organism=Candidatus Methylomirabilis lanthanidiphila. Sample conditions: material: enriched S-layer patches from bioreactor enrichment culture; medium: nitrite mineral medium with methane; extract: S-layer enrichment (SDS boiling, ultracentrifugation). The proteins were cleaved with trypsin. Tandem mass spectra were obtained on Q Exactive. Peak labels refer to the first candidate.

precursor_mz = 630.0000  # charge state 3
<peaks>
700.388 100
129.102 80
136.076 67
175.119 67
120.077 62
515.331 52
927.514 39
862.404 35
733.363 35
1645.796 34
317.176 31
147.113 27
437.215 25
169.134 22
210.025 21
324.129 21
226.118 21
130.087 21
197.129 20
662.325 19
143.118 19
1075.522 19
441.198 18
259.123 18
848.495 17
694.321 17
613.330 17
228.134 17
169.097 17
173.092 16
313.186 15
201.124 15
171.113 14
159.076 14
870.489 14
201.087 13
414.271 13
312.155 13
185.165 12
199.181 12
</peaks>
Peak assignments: y1 +K (147.113) | y6 (700.388) | y8 +GI (870.489) | y9 +G (927.514) | b3 +GHE (324.129) | b4 +L (437.215) | b6 +PQ (662.325) | b7 +A (733.363) | b8 +E (862.404) | b11 +VGG (1075.522) | y1-H2O (129.102) | y1-NH3 (130.087) | internal-GGI (228.134) | internal-PVD (312.155) | internal-PVDE (441.198)
Candidate: GHELPQAEVGGIPVDELK
Probability correct: 0.99
Monoisotopic mass: 1886.9738 Da
Matched intensity: 43%
Cleavages seen: 10 of 17
Taxon: Candidatus Methylomirabilis
Measured neutral mass: 1886.978 Da
Order taken from the database: G1-E3, P5-Q6, P13-L17